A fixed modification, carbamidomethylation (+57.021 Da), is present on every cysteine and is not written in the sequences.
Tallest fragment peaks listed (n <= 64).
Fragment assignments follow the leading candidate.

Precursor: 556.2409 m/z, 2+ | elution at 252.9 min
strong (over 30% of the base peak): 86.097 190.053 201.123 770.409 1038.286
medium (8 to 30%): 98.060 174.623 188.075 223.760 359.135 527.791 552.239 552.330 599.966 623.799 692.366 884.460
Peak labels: y6 at 692.366; b1 at 190.053; immonium L/I at 86.097
Ranked matches:
#1 (+42.01)-M(+15.99)DDAEGFLR | 0.90
Modifications: acetylation on the N-terminus and oxidation on M1
Formula: C46H70N12O18S
Mass error: +1.9 ppm
Backbone bonds with an ion: 2 of 8
Source protein: Myosin motor domain-containing protein (TRIADDRAFT_20764, B3RQ46)
Residues: 1-9
Order not fixed by the main ion series: A4-R9

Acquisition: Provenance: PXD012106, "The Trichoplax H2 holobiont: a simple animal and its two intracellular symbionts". Organism of origin: Trichoplax sp. H2. Conditions of this sample: material: whole animals. Proteolytic enzyme: trypsin. The measurements used Q Exactive as the mass spectrometer and HCD for fragmentation.